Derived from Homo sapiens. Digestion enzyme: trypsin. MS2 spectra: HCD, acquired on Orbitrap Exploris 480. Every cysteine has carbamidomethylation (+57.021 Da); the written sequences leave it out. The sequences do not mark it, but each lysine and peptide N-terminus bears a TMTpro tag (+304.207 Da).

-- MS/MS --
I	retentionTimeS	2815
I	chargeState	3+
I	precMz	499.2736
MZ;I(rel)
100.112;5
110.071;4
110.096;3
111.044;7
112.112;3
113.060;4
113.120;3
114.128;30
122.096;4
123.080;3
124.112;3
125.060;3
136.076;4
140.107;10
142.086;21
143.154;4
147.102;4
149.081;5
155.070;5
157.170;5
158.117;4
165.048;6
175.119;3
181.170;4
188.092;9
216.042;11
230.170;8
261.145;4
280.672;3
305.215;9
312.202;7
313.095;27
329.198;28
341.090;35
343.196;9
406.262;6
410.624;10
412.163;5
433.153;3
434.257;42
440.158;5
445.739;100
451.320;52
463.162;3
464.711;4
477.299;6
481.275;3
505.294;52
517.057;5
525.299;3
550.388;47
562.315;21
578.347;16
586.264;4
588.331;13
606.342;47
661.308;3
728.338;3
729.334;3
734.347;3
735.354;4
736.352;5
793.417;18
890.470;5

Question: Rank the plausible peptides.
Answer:
1. EATPY[+79.9663]VK (0.99)

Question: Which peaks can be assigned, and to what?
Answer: {"136.08": "Y immonium", "216.04": "Y(ph) immonium", "305.22": "whole tag", "313.10": "PY[+79.9663]-CO internal", "341.09": "PY[+79.9663] internal", "406.26": "a1", "434.26": "b1", "440.16": "PY[+79.9663]V internal", "445.74": "y4++", "451.32": "y1", "477.30": "a2", "505.29": "b2", "550.39": "y2", "578.35": "a3", "588.33": "b3-H2O", "606.34": "b3", "793.42": "y3", "890.47": "y4"}

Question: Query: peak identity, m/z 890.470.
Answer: The ion y4 gives the peak at m/z 890.470; it corresponds to the last 4 residues (PYVK), charge 1+.

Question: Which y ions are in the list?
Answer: y1, y2, y3 and y4.

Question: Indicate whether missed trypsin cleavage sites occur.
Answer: No missed sites.

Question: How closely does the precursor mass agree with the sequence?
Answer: Calculated m/z 499.2733 implies an error of +0.6 ppm.